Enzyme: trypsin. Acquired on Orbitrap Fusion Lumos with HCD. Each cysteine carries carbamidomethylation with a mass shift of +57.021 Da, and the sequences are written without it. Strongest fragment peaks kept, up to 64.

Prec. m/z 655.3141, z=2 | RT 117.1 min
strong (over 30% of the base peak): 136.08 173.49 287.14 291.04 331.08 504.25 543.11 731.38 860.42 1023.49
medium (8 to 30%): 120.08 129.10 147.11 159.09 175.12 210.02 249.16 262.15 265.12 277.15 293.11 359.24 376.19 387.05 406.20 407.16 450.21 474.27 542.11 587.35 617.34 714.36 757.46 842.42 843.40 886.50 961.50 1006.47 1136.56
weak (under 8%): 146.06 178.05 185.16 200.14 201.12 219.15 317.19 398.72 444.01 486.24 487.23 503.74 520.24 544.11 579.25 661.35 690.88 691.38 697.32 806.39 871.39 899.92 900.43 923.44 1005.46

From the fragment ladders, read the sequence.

Precursor m/z = 655.3141, charge = 2+, neutral mass = 1308.614 Da.

y series, read from the C-terminus, beginning at water plus a proton (19.018):
y1 175.12: +156.10 = R
y2 262.15: +87.03 = S
y3 376.19: +114.04 = N
y4 504.25: +128.06 = Q
y5 617.34: +113.09 = L/I
y6 731.38: +114.04 = N
y7 860.42: +129.04 = E
y8 1023.49: +163.07 = Y
Step from the last y ion to MH+: 286.13 = residues left unassigned

b series read N-terminus first; origin at a proton (1.007):
b 287.14: +286.13 = residues left unassigned
b 450.21: +163.07 = Y
b 579.25: +129.04 = E

Sequence with mass gaps: <286.13>YENLQNSR. Leu and Ile weigh the same, so both are written L.

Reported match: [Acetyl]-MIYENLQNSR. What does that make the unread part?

286.13 = [Acetyl]-MI (calculated 286.135)
Whole peptide: calculated 1308.613 Da, measured 1308.614.

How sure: near certain
Peak assignments: y7 at 860.42, y8 at 1023.49, y6 at 731.38, Imm-Y at 136.08, b2 at 287.14, y4 at 504.25, y3 at 376.19, y5 at 617.34, internal IY-28 at 249.16, internal YE at 293.11, y8-17 at 1006.47, y7-17 at 843.40, y6-17 at 714.36, y1 at 175.12, internal YE-28 at 265.12, y2 at 262.15, b3 at 450.21, internal IY at 277.15, y7-18 at 842.42, internal YEN at 407.16, internal IYE at 406.20, a1 at 146.06, y4-17 at 487.23, y4-18 at 486.24, y8-17^2 at 503.74, internal IYEN at 520.24, b4 at 579.25